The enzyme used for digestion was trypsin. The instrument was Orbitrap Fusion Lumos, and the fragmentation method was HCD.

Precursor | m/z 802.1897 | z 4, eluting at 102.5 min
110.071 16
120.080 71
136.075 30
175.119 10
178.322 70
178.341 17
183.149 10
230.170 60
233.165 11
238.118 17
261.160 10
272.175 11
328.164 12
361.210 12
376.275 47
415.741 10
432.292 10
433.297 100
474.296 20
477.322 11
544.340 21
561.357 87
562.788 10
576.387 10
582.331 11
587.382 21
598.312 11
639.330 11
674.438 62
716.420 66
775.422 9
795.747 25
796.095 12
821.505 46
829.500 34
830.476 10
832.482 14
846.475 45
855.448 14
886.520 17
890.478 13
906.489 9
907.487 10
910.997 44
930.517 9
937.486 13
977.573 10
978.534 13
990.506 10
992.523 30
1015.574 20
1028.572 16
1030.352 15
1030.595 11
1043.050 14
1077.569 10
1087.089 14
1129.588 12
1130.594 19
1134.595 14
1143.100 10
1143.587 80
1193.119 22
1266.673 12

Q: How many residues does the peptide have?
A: Its length is 22 residues.

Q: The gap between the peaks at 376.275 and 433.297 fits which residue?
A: Observed 57.022, residue mass 57.021, matched to glycine (G).

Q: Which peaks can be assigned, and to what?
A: 376.275 is y1 +K[+229.1629], 433.297 is y2 +G, 561.357 is y3 +Q, 674.438 is y4 +L, 821.505 is y5 +F, 361.210 is b1 +[+229.1629]-M, 474.296 is b2 +I, 587.382 is b3 +L, 716.420 is b4 +E, 829.500 is b5 +L, 886.520 is b6 +G, 1015.574 is b7 +E, 1130.594 is b8 +D, 846.475 is b11^2 +GFK[+229.1629], 910.997 is b12^2 +E, 992.523 is b13^2 +Y, 1043.050 is b14^2 +T, 1143.587 is b16^2 +SN, 1193.119 is b17^2 +V, 1087.089 is y15-H2O^2, 1077.569 is b15-H2O^2, 1134.595 is b16-H2O^2, 233.165 is internal-FL-CO, 261.160 is internal-FL, 120.080 is F immonium, 136.075 is Y immonium, 230.170 is cleaved tag

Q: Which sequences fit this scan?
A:
* [+229.1629]-MILELGEDGFK[+229.1629]EYTSNVFLQGK[+229.1629]	high

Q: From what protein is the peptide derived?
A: Mitochondrial genome maintenance exonuclease 1 (MGME1, Q9BQP7), residues 156 to 177.

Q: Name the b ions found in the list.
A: b1, b2, b3, b4, b5, b6, b7, b8, b11, b12, b13, b14, b16 and b17.